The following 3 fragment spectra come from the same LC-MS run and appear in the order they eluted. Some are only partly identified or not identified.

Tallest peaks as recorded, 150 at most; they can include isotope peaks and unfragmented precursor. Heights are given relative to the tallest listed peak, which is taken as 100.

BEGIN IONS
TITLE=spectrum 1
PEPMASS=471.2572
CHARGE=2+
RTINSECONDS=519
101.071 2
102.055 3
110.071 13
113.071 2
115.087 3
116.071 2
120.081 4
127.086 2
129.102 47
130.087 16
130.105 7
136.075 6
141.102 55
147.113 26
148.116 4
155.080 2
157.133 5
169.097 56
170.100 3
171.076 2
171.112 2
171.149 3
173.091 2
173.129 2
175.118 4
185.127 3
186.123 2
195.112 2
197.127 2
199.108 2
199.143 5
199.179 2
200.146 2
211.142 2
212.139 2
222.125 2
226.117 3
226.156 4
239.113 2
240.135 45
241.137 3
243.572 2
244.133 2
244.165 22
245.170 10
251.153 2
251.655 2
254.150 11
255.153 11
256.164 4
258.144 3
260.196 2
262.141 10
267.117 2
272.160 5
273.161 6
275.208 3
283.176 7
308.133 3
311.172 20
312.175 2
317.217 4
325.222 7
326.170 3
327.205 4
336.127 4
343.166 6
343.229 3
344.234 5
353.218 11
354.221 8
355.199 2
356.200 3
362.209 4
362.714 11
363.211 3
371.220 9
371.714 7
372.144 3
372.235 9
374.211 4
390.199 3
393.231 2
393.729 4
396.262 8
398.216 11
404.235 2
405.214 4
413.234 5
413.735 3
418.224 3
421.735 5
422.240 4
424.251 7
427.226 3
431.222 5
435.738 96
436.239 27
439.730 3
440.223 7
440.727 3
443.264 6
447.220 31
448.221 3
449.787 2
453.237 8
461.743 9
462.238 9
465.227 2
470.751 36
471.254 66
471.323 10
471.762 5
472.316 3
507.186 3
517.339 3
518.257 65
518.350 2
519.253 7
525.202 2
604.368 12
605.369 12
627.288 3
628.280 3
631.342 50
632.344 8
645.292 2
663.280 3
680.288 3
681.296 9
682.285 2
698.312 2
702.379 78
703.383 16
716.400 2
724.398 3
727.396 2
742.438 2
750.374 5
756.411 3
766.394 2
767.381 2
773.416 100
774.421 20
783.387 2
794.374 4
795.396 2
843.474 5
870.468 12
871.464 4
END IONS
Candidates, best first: unidentified

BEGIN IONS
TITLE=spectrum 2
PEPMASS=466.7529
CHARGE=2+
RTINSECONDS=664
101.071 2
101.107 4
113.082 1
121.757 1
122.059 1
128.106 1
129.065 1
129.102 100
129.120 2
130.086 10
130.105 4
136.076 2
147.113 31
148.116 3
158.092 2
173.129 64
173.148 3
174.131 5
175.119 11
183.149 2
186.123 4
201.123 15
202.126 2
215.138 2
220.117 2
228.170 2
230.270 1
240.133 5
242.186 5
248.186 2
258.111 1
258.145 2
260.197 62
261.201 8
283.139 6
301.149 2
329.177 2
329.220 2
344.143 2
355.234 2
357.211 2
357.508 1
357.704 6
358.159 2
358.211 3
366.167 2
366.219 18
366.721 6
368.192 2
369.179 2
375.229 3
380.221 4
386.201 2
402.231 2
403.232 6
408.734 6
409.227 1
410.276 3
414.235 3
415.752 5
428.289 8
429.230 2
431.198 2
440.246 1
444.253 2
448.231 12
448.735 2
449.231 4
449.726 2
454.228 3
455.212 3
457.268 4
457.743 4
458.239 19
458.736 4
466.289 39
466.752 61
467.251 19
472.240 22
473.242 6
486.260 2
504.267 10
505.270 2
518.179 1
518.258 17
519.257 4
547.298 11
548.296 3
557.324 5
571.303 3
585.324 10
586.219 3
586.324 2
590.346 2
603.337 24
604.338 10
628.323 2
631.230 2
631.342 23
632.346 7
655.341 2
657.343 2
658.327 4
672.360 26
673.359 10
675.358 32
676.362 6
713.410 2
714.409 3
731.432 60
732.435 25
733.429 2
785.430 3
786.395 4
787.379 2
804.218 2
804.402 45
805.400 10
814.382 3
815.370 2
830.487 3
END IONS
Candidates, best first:
* KEQVSWR (moderate)
Fragment assignments: 101.071: immonium Q, 101.107: a1, 158.092: y1-NH3, 175.119: y1, 240.133: b2-H2O, 258.145: b2, 329.177: y5-H2O(2+), 358.211: a3, 368.192: b3-H2O, 369.179: b3-NH3, 386.201: b3, 448.231: y3, 449.231: y3+i, 457.743: precursor-H2O(2+), 458.239: precursor-NH3(2+), 466.752: precursor(2+), 467.251: precursor(2+)+i, 547.298: y4, 548.296: y4+i, 657.343: y5-H2O, 658.327: y5-NH3, 675.358: y5, 676.362: y5+i, 786.395: y6-H2O, 787.379: y6-NH3, 804.402: y6, 805.400: y6+i
Apparently also in the isolation window: DGKIDIDR (2+), giving 301.149: b3, 403.232: y3, 414.235: b4, 518.258: y4, 631.342: y5

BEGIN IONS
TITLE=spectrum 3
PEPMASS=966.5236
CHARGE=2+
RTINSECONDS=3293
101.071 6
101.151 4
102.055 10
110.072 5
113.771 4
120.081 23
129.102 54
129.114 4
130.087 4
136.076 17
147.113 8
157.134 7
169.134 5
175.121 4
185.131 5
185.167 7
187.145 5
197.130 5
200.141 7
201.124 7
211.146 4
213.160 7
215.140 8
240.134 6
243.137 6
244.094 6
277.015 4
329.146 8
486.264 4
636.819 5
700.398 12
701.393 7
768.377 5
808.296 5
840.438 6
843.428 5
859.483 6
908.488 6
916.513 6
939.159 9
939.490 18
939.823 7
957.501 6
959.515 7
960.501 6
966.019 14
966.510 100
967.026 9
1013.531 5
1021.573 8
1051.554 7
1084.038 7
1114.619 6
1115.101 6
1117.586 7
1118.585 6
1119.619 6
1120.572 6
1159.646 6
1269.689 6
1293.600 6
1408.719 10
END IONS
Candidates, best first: none found

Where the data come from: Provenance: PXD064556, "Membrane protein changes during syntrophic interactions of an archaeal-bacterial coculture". The study covers Nitratidesulfovibrio vulgaris str. Hildenborough and Methanococcus maripaludis S2. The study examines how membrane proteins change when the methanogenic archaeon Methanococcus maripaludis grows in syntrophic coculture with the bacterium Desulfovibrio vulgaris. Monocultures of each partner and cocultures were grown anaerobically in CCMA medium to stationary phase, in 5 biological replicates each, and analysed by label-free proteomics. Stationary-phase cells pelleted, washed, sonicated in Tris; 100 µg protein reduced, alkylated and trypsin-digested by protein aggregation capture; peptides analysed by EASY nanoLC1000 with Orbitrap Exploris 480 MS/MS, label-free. Recorded for this sample: treatment: monoculture; material: whole cells; medium: CCMA medium, anaerobic, 37 °C; time: stationary phase. Digestion enzyme: trypsin. Acquired on Orbitrap Exploris 480 with HCD.